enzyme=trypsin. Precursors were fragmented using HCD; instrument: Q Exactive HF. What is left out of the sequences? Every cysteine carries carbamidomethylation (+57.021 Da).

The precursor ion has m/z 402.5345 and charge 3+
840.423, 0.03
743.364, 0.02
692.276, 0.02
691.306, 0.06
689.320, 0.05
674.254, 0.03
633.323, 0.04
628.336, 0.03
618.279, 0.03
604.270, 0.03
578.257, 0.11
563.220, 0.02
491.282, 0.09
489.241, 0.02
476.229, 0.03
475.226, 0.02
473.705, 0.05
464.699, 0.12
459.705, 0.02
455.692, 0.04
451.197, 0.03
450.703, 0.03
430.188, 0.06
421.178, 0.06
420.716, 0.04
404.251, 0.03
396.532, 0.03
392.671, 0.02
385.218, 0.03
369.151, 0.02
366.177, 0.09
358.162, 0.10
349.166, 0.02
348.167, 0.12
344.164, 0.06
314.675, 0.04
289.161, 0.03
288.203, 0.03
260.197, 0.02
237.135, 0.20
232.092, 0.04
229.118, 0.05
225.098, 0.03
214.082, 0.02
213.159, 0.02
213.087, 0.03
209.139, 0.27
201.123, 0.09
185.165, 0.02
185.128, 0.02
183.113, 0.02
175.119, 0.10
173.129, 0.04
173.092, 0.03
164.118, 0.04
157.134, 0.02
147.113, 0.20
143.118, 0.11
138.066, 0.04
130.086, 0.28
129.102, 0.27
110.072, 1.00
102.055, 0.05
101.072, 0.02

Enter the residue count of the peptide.
The peptide is 11 residues long.

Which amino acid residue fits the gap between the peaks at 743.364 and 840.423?
The gap is 97.059, which matches proline (P), residue mass 97.053.

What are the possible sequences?
HVEPDHSGSIK
How sure: 99%

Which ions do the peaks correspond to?
147.113 y1; 260.197 y2; 404.251 y4; 491.282 y5; 628.336 y6; 314.675 y6^2; 743.364 y7; 840.423 y8; 420.716 y8^2; 237.135 b2; 366.177 b3; 578.257 b5; 358.162 b6^2; 430.188 b8^2; 473.705 b9^2; 129.102 y1-18; 130.086 y1-17; 476.229 y9-18^2; 348.167 b3-18; 392.671 b7-18^2; 464.699 b9-18^2; 209.139 a2; 396.532 precursor-18^3; 173.129 internal SI-28; 183.113 internal SI-18; 201.123 internal SI; 213.087 internal PD; 214.082 internal SGS-18; 225.098 internal HS; 229.118 internal VE; 232.092 internal SGS; 369.151 internal HSGS; 102.055 imm E; 110.072 imm H

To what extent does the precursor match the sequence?
Taking 402.5352 as the calculated m/z, the error equals -1.6 ppm.

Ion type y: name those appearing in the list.
y1, y2, y4, y5, y6, y7 and y8.

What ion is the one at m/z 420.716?
m/z 420.716 corresponds to y8^2, i.e. the last 8 residues (PDHSGSIK), charge 2+.

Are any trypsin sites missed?
Missed sites: 0.